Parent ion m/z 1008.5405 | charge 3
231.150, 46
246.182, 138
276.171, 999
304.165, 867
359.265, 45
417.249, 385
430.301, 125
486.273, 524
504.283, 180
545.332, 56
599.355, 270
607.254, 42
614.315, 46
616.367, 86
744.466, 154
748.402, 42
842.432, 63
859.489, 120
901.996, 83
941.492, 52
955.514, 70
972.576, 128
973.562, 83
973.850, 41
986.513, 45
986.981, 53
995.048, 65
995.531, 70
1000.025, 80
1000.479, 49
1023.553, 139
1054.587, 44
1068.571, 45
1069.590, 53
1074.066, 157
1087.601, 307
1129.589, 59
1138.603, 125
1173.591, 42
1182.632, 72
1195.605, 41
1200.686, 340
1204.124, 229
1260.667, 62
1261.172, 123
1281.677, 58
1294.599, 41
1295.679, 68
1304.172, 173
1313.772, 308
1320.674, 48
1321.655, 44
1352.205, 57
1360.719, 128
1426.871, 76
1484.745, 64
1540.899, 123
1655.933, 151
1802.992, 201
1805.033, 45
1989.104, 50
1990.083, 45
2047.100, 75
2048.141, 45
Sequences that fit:
1. (cam)-VFLSLMETGWFDNLLLDIDKADAIVK (confidence 0.75)
Neutral mass: 3022.600 Da
Explained peaks:
- y2, 246.182
- a2, 276.171
- b2, 304.165
- y3, 359.265
- b3, 417.249
- y4, 430.301
- b4-18, 486.273
- b4, 504.283
- y5, 545.332
- b5-18, 599.355
- y6, 616.367
- y7, 744.466
- b6, 748.402
- y8, 859.489
- y16^2, 901.996
- y9, 972.576
- y17-17^2, 986.513
- y17^2, 995.048
- y18^2, 1023.553
- y10-18, 1069.590
- y19^2, 1074.066
- y10, 1087.601
- y20-18^2, 1129.589
- y20^2, 1138.603
- b20-18^2, 1195.605
- y11, 1200.686
- y21^2, 1204.124
- y22^2, 1260.667
- y22^2 M+1, 1261.172
- y23-17^2, 1295.679
- y23^2, 1304.172
- y12, 1313.772
- y24-17^2, 1352.205
- y24^2, 1360.719
- y13, 1426.871
- y14, 1540.899
- y15, 1655.933
- y16, 1802.992
- y17, 1989.104

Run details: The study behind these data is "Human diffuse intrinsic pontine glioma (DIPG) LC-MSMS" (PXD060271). The biological source of the sample is Homo sapiens. The protease here was trypsin. Fragment spectra were generated by HCD and measured on Q Exactive HF.